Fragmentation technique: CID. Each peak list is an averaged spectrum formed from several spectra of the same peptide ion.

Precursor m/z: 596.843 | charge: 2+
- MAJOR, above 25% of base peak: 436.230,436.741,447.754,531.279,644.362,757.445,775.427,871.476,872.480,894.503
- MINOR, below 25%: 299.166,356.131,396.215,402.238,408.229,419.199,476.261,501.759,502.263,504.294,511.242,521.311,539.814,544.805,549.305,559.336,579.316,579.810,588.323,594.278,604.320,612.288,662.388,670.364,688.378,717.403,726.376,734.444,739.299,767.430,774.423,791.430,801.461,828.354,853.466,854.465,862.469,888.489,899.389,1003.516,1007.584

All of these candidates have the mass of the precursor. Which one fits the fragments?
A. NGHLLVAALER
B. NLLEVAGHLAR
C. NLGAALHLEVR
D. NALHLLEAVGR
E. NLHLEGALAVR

Which one? D, NALHLLEAVGR.

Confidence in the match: 0.99
Assignments: 299.17 b3, 396.22 b7(2+), 402.24 y4, 419.20 b4-NH3, 447.75 y8(2+), 504.29 y9(2+), 521.31 a5, 531.28 y5, 539.81 y10(2+), 549.31 b5, 588.32 prec-NH3(2+), 644.36 y6, 662.39 b6, 757.45 y7, 791.43 b7, 862.47 b8, 894.50 y8, 1007.58 y9